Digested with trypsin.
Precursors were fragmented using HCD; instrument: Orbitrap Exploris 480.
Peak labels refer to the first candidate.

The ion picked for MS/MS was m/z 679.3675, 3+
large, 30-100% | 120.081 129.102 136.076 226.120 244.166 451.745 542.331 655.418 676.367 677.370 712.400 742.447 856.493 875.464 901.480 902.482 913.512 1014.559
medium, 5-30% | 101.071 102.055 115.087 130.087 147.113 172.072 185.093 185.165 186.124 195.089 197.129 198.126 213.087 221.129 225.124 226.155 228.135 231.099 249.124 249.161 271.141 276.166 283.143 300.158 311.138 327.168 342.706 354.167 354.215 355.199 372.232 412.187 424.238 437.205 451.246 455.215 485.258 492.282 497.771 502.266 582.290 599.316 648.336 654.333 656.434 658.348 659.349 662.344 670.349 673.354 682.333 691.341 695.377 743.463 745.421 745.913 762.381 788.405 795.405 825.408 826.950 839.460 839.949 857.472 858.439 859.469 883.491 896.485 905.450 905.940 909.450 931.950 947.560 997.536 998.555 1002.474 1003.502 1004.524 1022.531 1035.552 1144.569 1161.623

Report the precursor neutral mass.
A neutral mass of 2035.081 Da follows from (m/z − 1.00728) × 3.

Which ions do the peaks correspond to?
147.113  y1
244.166  y2
542.331  y5
655.418  y6
742.447  y7
856.493  y8
913.512  y9
1014.559  y10
1161.623  y11
228.135  b2
599.316  b6
300.158  b6++
712.400  b7
875.464  b8
1022.531  b9
691.341  b13++
129.102  y1-H2O
130.087  y1-NH3
226.155  y2-H2O
354.215  y3-H2O
355.199  y3-NH3
839.460  y8-NH3
896.485  y9-NH3
997.536  y10-NH3
654.333  y12-NH3++
198.126  b4-H2O++
582.290  b6-NH3
695.377  b7-NH3
858.439  b8-NH3
1004.524  b9-H2O
682.333  b13-H2O++
172.072  NG internal
186.124  GK internal
221.129  FT-CO internal
226.120  QP internal
249.124  FT internal
283.143  YF-CO internal
311.138  YF internal
412.187  YFT internal
101.071  Imm-Q
120.081  Imm-F
136.076  Imm-Y

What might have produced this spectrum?
INGKDAIYFTGNSLGLQPK (99%)